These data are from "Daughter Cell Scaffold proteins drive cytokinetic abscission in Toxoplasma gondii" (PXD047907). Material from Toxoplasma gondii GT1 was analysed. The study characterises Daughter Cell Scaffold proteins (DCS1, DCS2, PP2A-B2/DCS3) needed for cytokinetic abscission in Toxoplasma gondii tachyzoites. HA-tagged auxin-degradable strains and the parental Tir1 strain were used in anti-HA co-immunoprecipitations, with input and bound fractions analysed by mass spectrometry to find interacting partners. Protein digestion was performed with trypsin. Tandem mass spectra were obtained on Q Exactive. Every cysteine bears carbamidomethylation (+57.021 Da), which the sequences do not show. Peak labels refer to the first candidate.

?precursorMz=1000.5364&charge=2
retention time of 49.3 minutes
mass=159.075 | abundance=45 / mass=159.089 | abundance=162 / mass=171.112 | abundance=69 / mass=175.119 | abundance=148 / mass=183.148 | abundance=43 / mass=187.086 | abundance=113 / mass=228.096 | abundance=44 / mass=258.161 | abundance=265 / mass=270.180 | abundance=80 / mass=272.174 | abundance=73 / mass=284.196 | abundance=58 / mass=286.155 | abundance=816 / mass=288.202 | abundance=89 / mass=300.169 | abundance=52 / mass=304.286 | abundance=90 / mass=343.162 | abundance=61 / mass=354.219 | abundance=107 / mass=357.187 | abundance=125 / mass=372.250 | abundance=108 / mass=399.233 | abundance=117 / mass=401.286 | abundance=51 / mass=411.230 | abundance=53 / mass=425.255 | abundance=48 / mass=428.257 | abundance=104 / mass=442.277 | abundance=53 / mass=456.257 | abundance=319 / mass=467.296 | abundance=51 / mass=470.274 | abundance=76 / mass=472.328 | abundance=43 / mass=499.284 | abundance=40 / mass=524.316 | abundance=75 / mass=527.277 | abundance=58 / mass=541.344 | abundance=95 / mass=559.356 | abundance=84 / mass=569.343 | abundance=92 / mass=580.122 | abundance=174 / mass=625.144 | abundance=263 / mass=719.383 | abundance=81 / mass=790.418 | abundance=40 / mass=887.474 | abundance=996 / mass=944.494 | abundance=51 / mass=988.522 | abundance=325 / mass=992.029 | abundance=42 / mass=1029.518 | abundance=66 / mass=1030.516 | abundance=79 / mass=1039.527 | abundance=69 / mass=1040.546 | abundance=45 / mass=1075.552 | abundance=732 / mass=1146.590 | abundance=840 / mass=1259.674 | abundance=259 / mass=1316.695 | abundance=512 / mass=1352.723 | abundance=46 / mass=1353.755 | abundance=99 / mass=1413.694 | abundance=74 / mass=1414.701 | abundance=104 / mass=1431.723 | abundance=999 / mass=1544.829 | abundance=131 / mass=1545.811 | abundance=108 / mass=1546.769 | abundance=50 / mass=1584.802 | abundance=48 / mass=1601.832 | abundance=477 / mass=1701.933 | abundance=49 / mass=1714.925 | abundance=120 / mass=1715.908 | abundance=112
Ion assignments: 175.119 -> y1 +R, 288.202 -> y2 +I, 401.286 -> y3 +I, 472.328 -> y4 +A, 559.356 -> y5 +S, 719.383 -> y6 +C, 790.418 -> y7 +A, 887.474 -> y8 +P, 988.522 -> y9 +T, 1075.552 -> y10 +S, 1146.590 -> y11 +A, 1259.674 -> y12 +L, 1316.695 -> y13 +G, 1431.723 -> y14 +N(deam), 1601.832 -> y16 +GL, 1714.925 -> y17 +I, 286.155 -> b2 +VW, 399.233 -> b3 +I, 456.257 -> b4 +G, 569.343 -> b5 +L, 541.344 -> y5-18, 1414.701 -> y14-17, 1584.802 -> y16-17, 258.161 -> a2, 992.029 -> p-17^2, 159.075 -> internal AS, 171.112 -> internal IG, 272.174 -> internal WI-28, 284.196 -> internal IGL, 300.169 -> internal WI, 343.162 -> internal GLN(deam)G, 470.274 -> internal WIGL, 159.089 -> imm. W
Match: VWIGLN(deam)GLASTPACSAIIR
Chance of being right: 0.99
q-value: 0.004 | Protein match: phosphoglucomutase (alpha-D-glucose-1,6-bisphosphate-dependent) (TGGT1_285980A, S7UNX7) | Protein positions: 129-147 | Measured neutral mass: 1999.058 Da | Order not fixed by the main ion series: V1-W2